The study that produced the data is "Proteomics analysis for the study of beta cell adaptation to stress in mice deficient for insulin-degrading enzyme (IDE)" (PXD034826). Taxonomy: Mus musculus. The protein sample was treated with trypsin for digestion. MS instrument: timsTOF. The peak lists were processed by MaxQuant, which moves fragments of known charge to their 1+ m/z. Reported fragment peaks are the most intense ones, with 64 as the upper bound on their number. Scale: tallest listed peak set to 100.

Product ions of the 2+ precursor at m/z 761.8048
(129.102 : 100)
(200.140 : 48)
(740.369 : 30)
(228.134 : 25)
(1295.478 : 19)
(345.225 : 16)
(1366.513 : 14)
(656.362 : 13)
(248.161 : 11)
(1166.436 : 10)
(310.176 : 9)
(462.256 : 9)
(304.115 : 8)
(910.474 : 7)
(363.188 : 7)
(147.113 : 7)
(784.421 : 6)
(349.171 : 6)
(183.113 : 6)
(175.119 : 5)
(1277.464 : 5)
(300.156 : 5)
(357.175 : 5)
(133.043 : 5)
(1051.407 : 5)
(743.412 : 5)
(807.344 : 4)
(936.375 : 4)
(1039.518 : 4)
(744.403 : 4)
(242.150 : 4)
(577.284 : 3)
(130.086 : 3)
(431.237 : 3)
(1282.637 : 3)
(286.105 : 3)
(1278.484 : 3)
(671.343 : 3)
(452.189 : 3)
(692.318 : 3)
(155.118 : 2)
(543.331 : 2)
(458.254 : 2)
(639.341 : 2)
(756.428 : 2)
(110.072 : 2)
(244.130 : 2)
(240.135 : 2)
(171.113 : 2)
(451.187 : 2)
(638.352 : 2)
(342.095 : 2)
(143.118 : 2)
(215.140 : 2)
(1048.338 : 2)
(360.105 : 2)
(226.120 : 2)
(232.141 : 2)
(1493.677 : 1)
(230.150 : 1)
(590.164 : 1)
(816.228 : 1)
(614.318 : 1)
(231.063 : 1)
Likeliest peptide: (+57.02)-VAEDDEDDDVDTK, leaning
Measured neutral mass: 1521.595 Da
Identified fragments: a1 = 129.102, y1-NH3 = 130.086, y1 = 147.113, a2 = 200.140, b2 = 228.134, y2-H2O = 230.150, DD internal = 231.063, y2 = 248.161, EDD-H2O internal = 342.095, b3 = 357.175, EDD internal = 360.105, y3 = 363.188, y4 = 462.256, y5 = 577.284, y7 = 807.344, y8 = 936.375, y9 = 1051.407, y10 = 1166.436, y11-H2O = 1277.464, y11 = 1295.478, y12 = 1366.513